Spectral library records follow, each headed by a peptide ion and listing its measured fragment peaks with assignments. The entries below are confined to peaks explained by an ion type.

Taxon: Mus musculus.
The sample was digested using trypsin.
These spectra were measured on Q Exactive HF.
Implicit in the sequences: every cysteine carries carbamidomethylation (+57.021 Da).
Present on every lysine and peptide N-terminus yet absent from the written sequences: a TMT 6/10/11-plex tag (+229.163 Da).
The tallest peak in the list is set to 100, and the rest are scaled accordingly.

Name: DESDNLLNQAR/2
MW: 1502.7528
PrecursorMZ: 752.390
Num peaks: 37
101.072 10 imm Q
112.088 11 imm R-NH3
158.093 23 y1-NH3
175.119 62 y1
228.135 10 internal-NL
229.130 8 y2-NH3
230.171 95 tag ion
243.109 14 internal-NQ
246.156 10 y2
314.146 5 internal-NQA
341.218 5 internal-NLL
345.198 43 b1
357.189 6 y3-NH3
374.215 9 y3
446.246 19 a2
471.232 16 y4-NH3
474.241 23 b2
488.257 10 y4
533.277 5 a3
561.273 11 b3
601.343 9 y5
676.300 73 b4
714.428 10 y6
743.873 6 precursor-NH3++
762.350 10 a5
790.344 100 b5
811.444 12 y7-NH3
828.471 67 y7
875.432 25 a6
903.428 62 b6
943.499 9 y8
988.514 5 a7
1016.511 17 b7
1030.530 20 y9
1130.556 12 b8
1141.562 7 y10-H2O
1159.573 29 y10
Confidence: 99%

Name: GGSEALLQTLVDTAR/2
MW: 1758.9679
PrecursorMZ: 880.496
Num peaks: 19
101.072 9 imm Q
102.056 8 imm E
112.088 5 imm R-NH3
158.093 9 y1-NH3
175.119 40 y1
230.171 100 tag ion
246.156 8 y2
287.192 6 b1
344.214 9 b2
347.204 37 y3
560.289 18 b4
603.329 4 a5
631.325 26 b5
716.416 7 a6
744.412 32 b6
857.497 16 b7
903.485 4 y8
985.552 8 b8
1200.697 5 y11
Confidence: 99%

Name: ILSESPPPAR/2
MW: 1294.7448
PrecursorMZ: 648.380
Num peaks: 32
102.056 2 imm E
112.088 2 imm R-NH3
141.103 2 internal-PA-CO
158.093 2 y1-NH3
167.118 2 internal-PP-CO
169.098 4 internal-PA
175.119 34 y1
195.113 6 internal-PP
230.171 100 tag ion
266.150 2 internal-PPA
315.260 25 a1
326.183 8 y3-NH3
343.208 2 y3
343.255 25 b1
363.204 2 internal-PPPA
423.236 21 y4-NH3
440.262 7 y4
456.340 15 b2
520.289 23 y5-NH3
525.361 2 b3-H2O
537.315 26 y5
543.370 12 b3
624.348 21 y6
644.419 7 a4
654.406 2 b4-H2O
672.415 25 b4
731.451 5 a5
741.436 18 b5-H2O
753.390 4 y7
759.447 30 b5
840.423 12 y8
953.506 18 y9
Confidence: 99%

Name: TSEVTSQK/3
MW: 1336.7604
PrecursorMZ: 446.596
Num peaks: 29
101.072 4 imm Q
102.056 7 imm E
161.093 4 internal-TS-CO
171.077 4 internal-TS-H2O
183.113 3 internal-VT-H2O
189.087 2 internal-TS
201.124 2 internal-VT
216.098 3 internal-SQ
230.171 39 tag ion
244.157 8 y2-NH3++
303.224 3 a1
331.219 12 b1
376.276 55 y1
390.256 7 a2
400.240 9 b2-H2O
418.251 23 b2
487.308 19 y2-NH3
504.335 18 y2
519.299 35 a3
529.284 5 b3-H2O
547.294 100 b3
573.359 1 y3-H2O
574.341 1 y3-NH3
591.367 22 y3
618.369 12 a4
646.363 19 b4
692.414 5 y4
729.401 6 b5-H2O
747.411 2 b5
Confidence: 99%

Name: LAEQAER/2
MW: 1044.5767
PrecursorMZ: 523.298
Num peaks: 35
101.072 19 imm Q
102.056 23 imm E
112.088 16 imm R-NH3
157.109 4 y1-H2O
158.093 29 y1-NH3
173.093 9 internal-AE-CO
175.119 100 y1
183.077 4 internal-AE-H2O
200.103 6 internal-QA
201.087 23 internal-AE
230.171 88 tag ion
240.098 10 internal-EQ-H2O
258.109 6 internal-EQ
287.136 8 y2-NH3
304.162 6 y2
311.136 10 internal-AEQ-H2O
315.260 19 a1
329.146 19 internal-AEQ
343.255 35 b1
358.172 10 y3-NH3
375.199 6 y3
386.297 6 a2
400.184 6 internal-AEQA
414.292 44 b2
485.248 5 y4-H2O
486.230 6 y4-NH3
503.258 29 y4
515.340 15 a3
543.335 63 b3
632.301 6 y5
643.399 15 a4
671.394 52 b4
703.339 26 y6
714.432 6 a5
742.431 20 b5
Confidence: 99%